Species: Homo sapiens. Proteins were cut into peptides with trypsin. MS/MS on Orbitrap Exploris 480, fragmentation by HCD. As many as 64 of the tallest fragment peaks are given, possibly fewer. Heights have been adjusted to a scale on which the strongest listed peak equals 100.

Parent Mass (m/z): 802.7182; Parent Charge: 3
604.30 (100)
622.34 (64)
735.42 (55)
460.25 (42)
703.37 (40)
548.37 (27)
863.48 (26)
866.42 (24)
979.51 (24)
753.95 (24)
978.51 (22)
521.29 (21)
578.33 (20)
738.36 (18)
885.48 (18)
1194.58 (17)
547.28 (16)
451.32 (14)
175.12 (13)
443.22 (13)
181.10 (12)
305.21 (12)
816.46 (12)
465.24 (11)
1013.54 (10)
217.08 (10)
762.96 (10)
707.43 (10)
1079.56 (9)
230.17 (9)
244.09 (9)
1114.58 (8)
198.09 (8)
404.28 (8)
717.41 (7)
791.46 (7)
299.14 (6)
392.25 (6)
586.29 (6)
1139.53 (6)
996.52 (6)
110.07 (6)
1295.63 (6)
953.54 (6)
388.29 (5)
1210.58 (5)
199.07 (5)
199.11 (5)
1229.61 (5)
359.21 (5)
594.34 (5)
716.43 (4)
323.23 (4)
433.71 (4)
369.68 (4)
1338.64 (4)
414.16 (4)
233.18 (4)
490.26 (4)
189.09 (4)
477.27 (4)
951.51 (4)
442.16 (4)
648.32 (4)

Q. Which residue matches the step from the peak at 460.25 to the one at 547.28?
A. The two peaks differ by 87.03; this matches serine (S), residue mass 87.03.

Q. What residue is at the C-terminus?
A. It is arginine (R).

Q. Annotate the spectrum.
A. 175.12 = y1 +R; 460.25 = y4 +PST; 547.28 = y5 +S; 604.30 = y6 +G; 703.37 = y7 +V; 816.46 = y8 +L; 392.25 = b1 +(+304.21)-S; 521.29 = b2 +E; 622.34 = b3 +T; 735.42 = b4 +I; 863.48 = b5 +Q; 978.51 = b6 +D; 1079.56 = b7 +T; 1194.58 = b8 +D; 1295.63 = b9 +T; 443.22 = y4-NH3; 586.29 = y6-H2O; 885.48 = y9-H3PO4; 1013.54 = y10-H3PO4; 1114.58 = y11-H3PO4; 1229.61 = y12-H3PO4; 717.41 = b4-H2O; 594.34 = a3; 707.43 = a4; 189.09 = ST internal; 199.07 = DT-H2O internal; 217.08 = DT internal; 244.09 = QD internal; 305.21 = cleaved tag; 979.51 = b6 iso1

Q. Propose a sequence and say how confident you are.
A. (+304.21)-SETIQDTDTQS(+79.97)LVGSPSTR
Match confidence: 0.99

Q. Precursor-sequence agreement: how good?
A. theoretical_mz=802.7167; error=+1.8 ppm.

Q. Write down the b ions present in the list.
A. b1, b2, b3, b4, b5, b6, b7, b8 and b9.

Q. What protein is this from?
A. Rho guanine nucleotide exchange factor 12 (ARHGEF12, Q9NZN5), residues 327 to 345.